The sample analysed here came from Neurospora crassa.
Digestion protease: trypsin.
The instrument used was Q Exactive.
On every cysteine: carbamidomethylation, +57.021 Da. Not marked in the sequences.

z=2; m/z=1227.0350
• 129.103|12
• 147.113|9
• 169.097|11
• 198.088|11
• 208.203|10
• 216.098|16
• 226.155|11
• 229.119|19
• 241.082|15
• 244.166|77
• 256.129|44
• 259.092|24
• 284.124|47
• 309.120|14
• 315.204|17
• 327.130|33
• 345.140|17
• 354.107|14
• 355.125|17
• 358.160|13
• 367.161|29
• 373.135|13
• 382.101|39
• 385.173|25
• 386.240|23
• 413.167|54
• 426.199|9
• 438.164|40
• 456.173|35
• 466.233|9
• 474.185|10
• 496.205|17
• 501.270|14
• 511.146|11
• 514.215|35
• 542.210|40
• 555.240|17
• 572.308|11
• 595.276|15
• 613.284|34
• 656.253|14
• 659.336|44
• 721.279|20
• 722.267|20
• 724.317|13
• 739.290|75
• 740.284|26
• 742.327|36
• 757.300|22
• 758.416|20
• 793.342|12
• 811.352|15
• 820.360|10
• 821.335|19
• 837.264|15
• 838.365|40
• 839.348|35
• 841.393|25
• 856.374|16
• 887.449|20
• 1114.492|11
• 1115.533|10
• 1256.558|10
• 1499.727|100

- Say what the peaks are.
  y1 +K 147.11; y2 +P 244.17; y3 +A 315.20; y4 +A 386.24; y5 +D 501.27; y6 +A 572.31; y7 +S 659.34; y8 +V 758.42; y9 +E 887.45; y15 1499.73; b3 +S(+79.97)DV 382.10; b4 +E 511.15; y1-18 129.10; y2-18 226.16; b3-98 284.12; b4-98 413.17; b5-98 542.21; b6-98 656.25; b7-98 757.30; b7-18 837.26; b8-98 856.37; a3 354.11; internal PAS 256.13; internal ENT-18 327.13; internal ENT 345.14; internal EEN-18 355.13; internal VEE 358.16; internal EEN 373.14; internal PASE 385.17; internal EENT 474.19; internal PASEE 514.22; internal PASEEV 613.28

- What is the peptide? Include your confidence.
  S(+79.97)DVEENTVPASEEVEVSADAAPK
Match confidence: almost certain

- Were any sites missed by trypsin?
  No site was missed.

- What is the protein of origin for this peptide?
  40S ribosomal protein S12 (NCU06432, Q7RV74), residues 2 to 24.

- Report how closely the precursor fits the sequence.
  That is an error of +1.0 ppm, since the calculated m/z is 1227.0338.

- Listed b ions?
  b3 and b4.